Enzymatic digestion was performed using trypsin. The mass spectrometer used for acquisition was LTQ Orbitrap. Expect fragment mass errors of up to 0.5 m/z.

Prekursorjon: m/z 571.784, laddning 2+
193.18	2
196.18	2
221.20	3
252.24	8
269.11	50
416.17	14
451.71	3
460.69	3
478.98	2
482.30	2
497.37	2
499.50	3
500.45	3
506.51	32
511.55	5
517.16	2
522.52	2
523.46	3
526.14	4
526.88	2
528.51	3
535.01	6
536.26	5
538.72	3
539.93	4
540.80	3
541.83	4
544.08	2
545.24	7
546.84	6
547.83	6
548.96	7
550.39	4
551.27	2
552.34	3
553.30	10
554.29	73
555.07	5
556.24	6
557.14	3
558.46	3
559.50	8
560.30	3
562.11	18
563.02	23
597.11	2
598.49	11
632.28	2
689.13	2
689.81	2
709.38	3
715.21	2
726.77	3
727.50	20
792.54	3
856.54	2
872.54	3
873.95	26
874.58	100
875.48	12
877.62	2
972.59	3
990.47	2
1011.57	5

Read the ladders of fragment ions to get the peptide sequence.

Precursor m/z 571.784, charge 2+, neutral mass 1141.553 Da.

Start at 19.018 (water plus a proton) and follow the y series from the C-terminus:
y(n) 598.49: +579.47 = residues left unassigned
y(n) 727.50: +129.01 = E
y(n) 874.58: +147.08 = F
y(n) 1011.57: +136.99 = H
Gap from the last y ion to MH+: 130.99 = M

b ladder from the N-terminus, baseline proton = 1.007:
b2 269.11: +268.10 = a gap consistent with H + M
b3 416.17: +147.06 = F
b4 545.24: +129.07 = E
b5 632.28: +87.04 = S
b(n) 990.47: +358.19 = residues left unassigned
MH+ - H2O - last b ion: 134.08 = residues left unassigned

Putting the steps together: MHFES{358.19}{134.08}. This is not a full sequence.

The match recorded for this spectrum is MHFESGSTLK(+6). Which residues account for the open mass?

GSTL accounts for the 358.19 gap (calc. 358.185).
K(+6) accounts for the 134.08 gap (calc. 134.115).
Total: 1141.553 Da calculated, 1141.553 Da from the precursor.

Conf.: high, 99%
Fragment annotation: 252.24 -> b2-NH3 | 269.11 -> b2 | 416.17 -> b3 | 506.51 -> y9 2+ | 545.24 -> b4 | 563.02 -> precursor-H2O 2+ | 598.49 -> y6 | 632.28 -> b5 | 709.38 -> y7-H2O | 727.50 -> y7 | 856.54 -> y8-H2O | 874.58 -> y8 | 875.48 -> y8 13C | 972.59 -> b9-H2O | 990.47 -> b9 | 1011.57 -> y9